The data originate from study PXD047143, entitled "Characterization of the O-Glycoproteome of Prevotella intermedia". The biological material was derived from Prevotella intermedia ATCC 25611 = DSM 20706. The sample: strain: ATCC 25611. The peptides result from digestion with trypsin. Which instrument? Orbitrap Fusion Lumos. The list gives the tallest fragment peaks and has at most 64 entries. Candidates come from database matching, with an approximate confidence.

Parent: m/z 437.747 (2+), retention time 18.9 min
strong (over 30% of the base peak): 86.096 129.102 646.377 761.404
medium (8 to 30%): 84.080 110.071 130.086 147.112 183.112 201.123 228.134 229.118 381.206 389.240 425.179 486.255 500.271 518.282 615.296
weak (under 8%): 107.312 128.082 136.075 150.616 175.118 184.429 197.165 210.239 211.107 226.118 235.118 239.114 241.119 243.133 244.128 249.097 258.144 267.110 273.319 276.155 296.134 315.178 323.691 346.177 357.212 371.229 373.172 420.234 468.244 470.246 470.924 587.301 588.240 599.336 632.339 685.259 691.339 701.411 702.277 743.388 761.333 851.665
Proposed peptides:
#1 LDKELEK | confident, 99%
Modified residues: none
Theoretical neutral mass: 873.4807 Da
Share of listed intensity explained: 72%
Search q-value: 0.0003
Precursor neutral mass: 873.479 Da
Assignments:
mz,ion
147.112,y1+
276.155,y2+
389.240,y3+
518.282,y4+
646.377,y5+
323.691,y5++
761.404,y6+
381.206,y6++
229.118,b2+
357.212,b3+
486.255,b4+
599.336,b5+
129.102,y1-H2O+
130.086,y1-NH3+
258.144,y2-H2O+
371.229,y3-H2O+
500.271,y4-H2O+
315.178,y5-NH3++
743.388,y6-H2O+
211.107,b2-H2O+
468.244,b4-H2O+
235.118,b4-NH3++
201.123,a2+
243.133,internal EL
244.128,internal DK
373.172,internal DKE
84.080,Imm-K-NH3
86.096,Imm-L/I